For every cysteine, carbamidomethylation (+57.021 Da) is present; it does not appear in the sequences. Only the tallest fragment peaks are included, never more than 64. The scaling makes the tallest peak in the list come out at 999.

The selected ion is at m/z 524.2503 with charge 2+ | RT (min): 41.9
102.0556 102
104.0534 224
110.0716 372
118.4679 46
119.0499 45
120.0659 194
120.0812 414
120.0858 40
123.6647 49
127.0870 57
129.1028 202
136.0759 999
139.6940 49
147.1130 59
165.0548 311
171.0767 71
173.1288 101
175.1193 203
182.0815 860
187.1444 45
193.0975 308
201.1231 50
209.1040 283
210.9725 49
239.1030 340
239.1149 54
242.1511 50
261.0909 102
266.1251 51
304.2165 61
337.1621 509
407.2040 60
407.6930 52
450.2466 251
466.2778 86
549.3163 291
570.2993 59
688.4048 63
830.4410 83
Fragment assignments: y1 +Y at 182.0815; y2 +G at 239.1030; b2 +AH at 209.1040; b3 +Q at 337.1621; b4 +L at 450.2466; b5 +V at 549.3163; internal QL at 242.1511; internal ME at 261.0909; internal HQ at 266.1251; imm. E at 102.0556; imm. M at 104.0534; imm. H at 110.0716; imm. Y at 136.0759
Call: AHQLVMEGY 99%
Modified residues: none
Formula: C46H70N12O14S
Calculated monoisotopic mass: 1046.4855 Da
Error: +0.5 ppm
Explained intensity: 61%
Observed mass: 1046.486 Da
Cleavage: one end was not made by the enzyme
Order not shown by the fragments: A1-H2, M6-E7

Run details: The material is from Homo sapiens. Sample details: material: brain microvessels; extract: tryptic peptides (FASP). Proteolysis was carried out with trypsin. Instrument: Q Exactive HF (fragmentation by HCD).